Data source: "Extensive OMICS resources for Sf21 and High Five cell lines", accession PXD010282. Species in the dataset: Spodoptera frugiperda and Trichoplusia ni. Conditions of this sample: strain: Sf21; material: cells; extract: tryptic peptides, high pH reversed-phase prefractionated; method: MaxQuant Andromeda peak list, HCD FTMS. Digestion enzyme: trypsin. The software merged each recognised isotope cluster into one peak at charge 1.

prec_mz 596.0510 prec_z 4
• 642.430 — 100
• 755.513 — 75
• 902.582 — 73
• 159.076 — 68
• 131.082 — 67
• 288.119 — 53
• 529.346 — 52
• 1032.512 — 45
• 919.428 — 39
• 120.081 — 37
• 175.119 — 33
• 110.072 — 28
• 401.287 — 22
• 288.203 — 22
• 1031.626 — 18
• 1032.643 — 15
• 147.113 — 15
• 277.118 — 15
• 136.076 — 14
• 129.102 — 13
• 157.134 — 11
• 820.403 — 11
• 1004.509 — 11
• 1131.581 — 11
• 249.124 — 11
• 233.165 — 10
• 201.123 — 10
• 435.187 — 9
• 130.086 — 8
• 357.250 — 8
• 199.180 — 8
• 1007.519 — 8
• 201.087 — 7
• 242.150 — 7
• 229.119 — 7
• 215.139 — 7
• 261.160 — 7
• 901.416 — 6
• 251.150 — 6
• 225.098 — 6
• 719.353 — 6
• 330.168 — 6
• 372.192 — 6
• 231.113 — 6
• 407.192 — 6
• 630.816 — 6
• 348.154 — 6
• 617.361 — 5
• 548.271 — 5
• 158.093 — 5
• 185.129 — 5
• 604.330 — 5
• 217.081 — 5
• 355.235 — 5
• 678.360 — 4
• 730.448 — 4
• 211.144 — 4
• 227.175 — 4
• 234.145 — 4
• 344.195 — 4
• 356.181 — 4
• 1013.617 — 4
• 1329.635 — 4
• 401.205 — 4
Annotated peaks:
110.07 → imm. H
129.10 → y1-H2O
130.09 → y1-NH3
147.11 → y1
234.15 → y2
251.15 → b2
344.20 → y3-H2O
604.33 → y5
630.82 → b11++
719.35 → y6
820.40 → y7
901.42 → b8-H2O
919.43 → b8
1032.51 → b9
1131.58 → b10
1329.64 → b12-H2O
Candidate: HLSDHLSELVESTLTDLEQSK (confident)
Modified residues: none | Cleavages seen: 10 of 20 | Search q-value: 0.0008 | Protein match: SFRICE_036725 (SFRICE_036725, A0A2H1WIV0) | Protein positions: 6-26 | Residues the ladder does not order: H1-L2, S3-E8, S12-L14, L17-Q19